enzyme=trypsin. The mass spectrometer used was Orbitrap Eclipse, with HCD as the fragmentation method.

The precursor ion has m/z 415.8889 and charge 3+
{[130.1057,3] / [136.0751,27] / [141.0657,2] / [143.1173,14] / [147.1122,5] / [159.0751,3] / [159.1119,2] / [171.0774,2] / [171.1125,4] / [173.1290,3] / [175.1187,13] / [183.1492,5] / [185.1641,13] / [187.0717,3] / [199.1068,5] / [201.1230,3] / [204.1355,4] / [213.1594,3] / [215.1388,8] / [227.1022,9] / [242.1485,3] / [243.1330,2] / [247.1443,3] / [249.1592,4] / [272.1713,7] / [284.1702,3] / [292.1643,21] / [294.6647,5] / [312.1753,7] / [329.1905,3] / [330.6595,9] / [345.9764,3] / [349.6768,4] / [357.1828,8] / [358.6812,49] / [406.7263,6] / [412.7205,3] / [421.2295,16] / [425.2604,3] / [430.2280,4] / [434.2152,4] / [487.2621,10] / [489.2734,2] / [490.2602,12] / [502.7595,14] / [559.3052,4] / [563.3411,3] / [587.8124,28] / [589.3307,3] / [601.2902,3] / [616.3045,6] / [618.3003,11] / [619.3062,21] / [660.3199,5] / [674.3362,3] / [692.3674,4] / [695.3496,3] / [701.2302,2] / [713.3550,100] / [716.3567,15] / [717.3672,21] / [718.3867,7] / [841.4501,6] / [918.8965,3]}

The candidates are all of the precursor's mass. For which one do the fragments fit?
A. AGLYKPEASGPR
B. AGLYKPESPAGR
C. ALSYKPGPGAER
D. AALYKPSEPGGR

A fits best. b and y ions with a match: 13 for A, 11 for B, 2 for C and 2 for D.

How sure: almost certain
Assignments: 136.08 (imm(Y)); 141.07 (internal AS-H2O); 143.12 (internal GL-CO); 159.08 (internal AS); 171.11 (internal GL); 175.12 (y1); 199.11 (internal PE-CO); 227.10 (internal PE); 242.15 (b3); 272.17 (y2); 292.16 (internal YK); 329.19 (y3); 357.18 (y7++); 412.72 (y8-NH3++); 421.23 (y8++); 487.26 (y5); 502.76 (y9++); 559.31 (y10++); 587.81 (y11++); 616.30 (y6); 695.35 (y7-H2O); 713.36 (y7); 841.45 (y8)